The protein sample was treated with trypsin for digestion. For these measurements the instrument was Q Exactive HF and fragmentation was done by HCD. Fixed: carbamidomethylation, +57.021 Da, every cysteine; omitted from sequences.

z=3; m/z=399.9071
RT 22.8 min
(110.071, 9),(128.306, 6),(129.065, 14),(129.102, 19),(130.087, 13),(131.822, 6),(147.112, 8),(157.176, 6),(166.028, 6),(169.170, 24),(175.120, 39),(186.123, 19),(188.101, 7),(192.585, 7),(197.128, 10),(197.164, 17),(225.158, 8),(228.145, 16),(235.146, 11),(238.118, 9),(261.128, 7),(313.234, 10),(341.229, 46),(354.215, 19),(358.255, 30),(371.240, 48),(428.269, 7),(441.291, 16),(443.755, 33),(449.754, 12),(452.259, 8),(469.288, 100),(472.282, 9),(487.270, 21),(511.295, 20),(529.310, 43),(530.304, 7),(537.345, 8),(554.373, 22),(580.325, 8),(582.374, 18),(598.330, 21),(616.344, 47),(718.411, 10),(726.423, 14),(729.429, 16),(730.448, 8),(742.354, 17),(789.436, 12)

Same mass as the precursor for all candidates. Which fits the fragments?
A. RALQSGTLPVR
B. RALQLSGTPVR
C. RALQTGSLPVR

Answer: B (RALQLSGTPVR).

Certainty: 99%
Identified fragments:
b4	469.288
y3	371.240
y6	616.344
b3	341.229
y5	529.310
y1	175.120
a5	554.373
y6-H2O	598.330
y5-H2O	511.295
y3-NH3	354.215
y3 2+	186.123
b5	582.374
y7	729.429
a4	441.291
b2	228.145
b7	726.423
b4 2+	235.146
PV internal	197.128
a3	313.234
y4	472.282
b4-NH3	452.259